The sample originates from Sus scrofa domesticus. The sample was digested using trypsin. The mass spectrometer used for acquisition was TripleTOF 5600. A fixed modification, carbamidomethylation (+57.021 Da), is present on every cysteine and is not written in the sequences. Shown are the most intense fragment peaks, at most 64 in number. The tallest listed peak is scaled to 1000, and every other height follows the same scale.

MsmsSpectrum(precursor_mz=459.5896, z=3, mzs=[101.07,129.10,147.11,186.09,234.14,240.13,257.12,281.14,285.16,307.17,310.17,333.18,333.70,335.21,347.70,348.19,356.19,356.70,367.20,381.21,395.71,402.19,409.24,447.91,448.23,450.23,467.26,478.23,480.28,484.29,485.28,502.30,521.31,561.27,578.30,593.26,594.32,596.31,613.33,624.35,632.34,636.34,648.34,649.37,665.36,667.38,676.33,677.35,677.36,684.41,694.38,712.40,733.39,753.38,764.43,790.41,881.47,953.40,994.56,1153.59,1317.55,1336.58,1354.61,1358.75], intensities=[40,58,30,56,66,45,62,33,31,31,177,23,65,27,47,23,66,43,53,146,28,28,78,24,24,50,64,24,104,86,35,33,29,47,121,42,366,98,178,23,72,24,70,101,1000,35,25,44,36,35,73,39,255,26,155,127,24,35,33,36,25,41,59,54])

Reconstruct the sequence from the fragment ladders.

The precursor m/z of 459.5896 at charge 3+ translates to a neutral mass of 1375.747 Da.

y series, read from the C-terminus, beginning at water plus a proton (19.018):
y1 147.11: +128.09 = K
y2 310.17: +163.06 = Y
y3 409.24: +99.07 = V
y4 480.28: +71.04 = A
y5 594.32: +114.04 = N
y6 665.36: +71.04 = A
y7 764.43: +99.07 = V
Mass difference, last y ion to MH+: 612.32 = an unassigned stretch

b series | from N-terminus | start H+ (1.007):
b? 485.28: +484.27 = an unassigned stretch
b? 613.33: +128.05 = Q
b? 712.40: +99.07 = V

Partial sequence: <484.27>QVANAVYK.

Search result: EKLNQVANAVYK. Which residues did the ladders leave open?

Gap 484.27 -> EKLN (484.265)
The whole peptide comes to 1375.746 Da, against 1375.747 measured.

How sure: 0.99
Fragment annotation: 665.36 [y6+] | 594.32 [y5+] | 613.33 [b5+] | 310.17 [y2+] | 764.43 [y7+] | 480.28 [y4+] | 596.31 [b5-NH3+] | 484.29 [internal-KLNQ] | 409.24 [y3+] | 694.38 [b6-H2O+] | 648.34 [y6-NH3+] | 356.19 [internal-LNQ] | 467.26 [b4-H2O+] | 257.12 [internal-ANA] | 129.10 [y1-H2O+] | 186.09 [internal-AN] | 347.70 [b6-H2O++] | 240.13 [b2-H2O+] | 356.70 [b6++] | 101.07 [immonium Q] | 712.40 [b6+] | 684.41 [a6+] | 485.28 [b4+] | 307.17 [b5++] | 285.16 [internal-VAN] | 147.11 [y1+] | 333.18 [y6++] | 348.19 [b6-NH3++]